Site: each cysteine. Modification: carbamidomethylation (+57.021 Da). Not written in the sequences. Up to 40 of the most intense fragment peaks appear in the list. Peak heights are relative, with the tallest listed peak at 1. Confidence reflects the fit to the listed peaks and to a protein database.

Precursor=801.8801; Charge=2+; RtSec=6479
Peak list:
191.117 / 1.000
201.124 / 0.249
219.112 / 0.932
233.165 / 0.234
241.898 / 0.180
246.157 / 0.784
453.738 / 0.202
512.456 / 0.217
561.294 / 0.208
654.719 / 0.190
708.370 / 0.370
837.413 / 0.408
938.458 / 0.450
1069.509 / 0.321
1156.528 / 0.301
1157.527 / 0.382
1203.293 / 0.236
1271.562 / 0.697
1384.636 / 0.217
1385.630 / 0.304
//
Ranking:
  AFLDSMTEFTVDAR	0.99
Modifications: none | Chemical formula: C70H107N17O24S | Precursor error: +3.8 ppm | Intensity explained: 84% | Bonds covered: 9 of 13
Identified fragments: 191.117 is a2+, 201.124 is int(TV), 219.112 is b2+, 246.157 is y2+, 561.294 is y5+, 708.370 is y6+, 837.413 is y7+, 938.458 is y8+, 1069.509 is y9+, 1156.528 is y10+, 1157.527 is y10+ iso1, 1271.562 is y11+, 1384.636 is y12+, 1385.630 is y12+ iso1

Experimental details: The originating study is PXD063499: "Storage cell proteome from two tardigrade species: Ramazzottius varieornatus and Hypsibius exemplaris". Organisms in this study: Ramazzottius varieornatus and Hypsibius exemplaris. Proteolysis: trypsin. Recorded with HCD fragmentation (instrument: Orbitrap Exploris 480).